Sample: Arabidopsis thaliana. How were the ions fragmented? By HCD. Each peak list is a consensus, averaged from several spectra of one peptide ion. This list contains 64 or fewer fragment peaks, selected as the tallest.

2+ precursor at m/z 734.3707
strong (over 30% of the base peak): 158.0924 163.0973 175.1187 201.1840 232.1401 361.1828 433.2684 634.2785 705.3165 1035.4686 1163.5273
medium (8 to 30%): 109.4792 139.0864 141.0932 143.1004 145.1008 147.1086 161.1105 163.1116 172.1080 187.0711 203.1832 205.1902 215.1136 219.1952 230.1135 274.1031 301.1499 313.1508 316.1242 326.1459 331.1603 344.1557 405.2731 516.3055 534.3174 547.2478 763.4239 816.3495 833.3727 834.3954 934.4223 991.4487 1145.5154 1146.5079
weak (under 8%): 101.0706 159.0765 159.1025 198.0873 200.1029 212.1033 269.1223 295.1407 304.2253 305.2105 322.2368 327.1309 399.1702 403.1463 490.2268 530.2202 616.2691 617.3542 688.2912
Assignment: (+304.21)-QTTQASGEEGR [0.99]
Modified residues: an iTRAQ 8-plex tag on the N-terminus
Molecular formula: C51[13C]7H98N19[15N]O24
Matched intensity: 66%
Protein's organism: Arabidopsis thaliana
Order not fixed by the main ion series: none
Labelled peaks:
- 232.1401: y2+
- 433.2684: b1+
- 175.1187: y1+
- 361.1828: y3+
- 705.3165: y7+
- 158.0924: y1-NH3+
- 1035.4686: y10+
- 634.2785: y6+
- 934.4223: y9+
- 547.2478: y5+
- 833.3727: y8+
- 215.1136: y2-NH3+
- 230.1135: int. TQ
- 816.3495: y8-NH3+
- 187.0711: int. GE
- 405.2731: a1+
- 274.1031: int. SGE
- 763.4239: b4+
- 172.1080: int. QA-CO
- 313.1508: int. TTQ-H2O
- 344.1557: y3-NH3+
- 301.1499: int. TQA
- 534.3174: b2+
- 516.3055: b2-H2O+
- 331.1603: int. TTQ
- 212.1033: int. TQ-H2O
- 616.2691: y6-H2O+
- 305.2105: cleaved tag
- 617.3542: b3-H2O+
- 490.2268: y4+
- 101.0706: Imm-Q
- 530.2202: y5-NH3+
- 688.2912: y7-NH3+
- 159.0765: int. AS
- 200.1029: int. QA
- 403.1463: int. SGEE